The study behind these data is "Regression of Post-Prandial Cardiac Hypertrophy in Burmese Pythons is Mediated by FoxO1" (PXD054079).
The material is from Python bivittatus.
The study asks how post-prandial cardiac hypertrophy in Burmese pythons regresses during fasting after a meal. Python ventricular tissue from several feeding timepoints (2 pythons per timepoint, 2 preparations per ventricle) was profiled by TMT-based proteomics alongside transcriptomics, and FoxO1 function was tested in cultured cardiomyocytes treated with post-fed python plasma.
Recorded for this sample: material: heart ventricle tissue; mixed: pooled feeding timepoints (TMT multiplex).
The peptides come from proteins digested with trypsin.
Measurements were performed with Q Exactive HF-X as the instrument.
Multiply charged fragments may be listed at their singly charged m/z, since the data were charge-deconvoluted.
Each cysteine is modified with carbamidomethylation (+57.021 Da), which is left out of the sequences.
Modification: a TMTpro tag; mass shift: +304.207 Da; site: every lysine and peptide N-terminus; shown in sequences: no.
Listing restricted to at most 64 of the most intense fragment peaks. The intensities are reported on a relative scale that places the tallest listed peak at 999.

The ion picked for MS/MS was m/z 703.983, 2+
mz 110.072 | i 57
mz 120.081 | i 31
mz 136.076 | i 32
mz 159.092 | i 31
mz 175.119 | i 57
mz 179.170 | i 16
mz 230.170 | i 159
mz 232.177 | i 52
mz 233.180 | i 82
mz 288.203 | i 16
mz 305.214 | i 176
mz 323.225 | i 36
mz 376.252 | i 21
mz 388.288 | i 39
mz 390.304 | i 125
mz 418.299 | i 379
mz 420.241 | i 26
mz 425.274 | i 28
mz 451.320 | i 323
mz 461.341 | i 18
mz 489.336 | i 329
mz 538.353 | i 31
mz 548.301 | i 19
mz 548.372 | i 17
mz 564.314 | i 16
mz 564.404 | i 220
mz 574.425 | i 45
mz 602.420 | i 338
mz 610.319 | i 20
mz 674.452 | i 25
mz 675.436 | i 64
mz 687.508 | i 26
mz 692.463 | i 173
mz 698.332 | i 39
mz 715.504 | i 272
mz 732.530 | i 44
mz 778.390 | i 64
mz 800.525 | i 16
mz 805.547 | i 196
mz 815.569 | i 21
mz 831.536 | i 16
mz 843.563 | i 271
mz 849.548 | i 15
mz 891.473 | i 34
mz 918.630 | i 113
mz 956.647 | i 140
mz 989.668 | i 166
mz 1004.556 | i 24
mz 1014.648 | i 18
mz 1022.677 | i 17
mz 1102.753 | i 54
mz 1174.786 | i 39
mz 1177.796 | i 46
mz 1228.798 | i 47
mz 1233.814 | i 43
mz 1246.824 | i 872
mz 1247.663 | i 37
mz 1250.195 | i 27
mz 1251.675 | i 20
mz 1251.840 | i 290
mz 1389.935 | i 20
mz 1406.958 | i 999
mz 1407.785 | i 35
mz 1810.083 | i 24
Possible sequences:
* LALLQLK (doubtful)
* IAILQLK (doubtful)
* IALIQLK (doubtful)
I/L variants: identical fragment masses.
Observed mass: 1405.951 Da
Fragment matches (best match):
ion	m/z
whole tag	305.21
a1	390.30
b1	418.30
y1	451.32
a2	461.34
b2	489.34
y2	564.40
a3	574.43
b3	602.42
y3-H2O	674.45
y3-NH3	675.44
a4	687.51
y3	692.46
b4	715.50
y4	805.55
a5	815.57
b5	843.56
y5	918.63
b6	956.65
y6	989.67
precursor	1406.96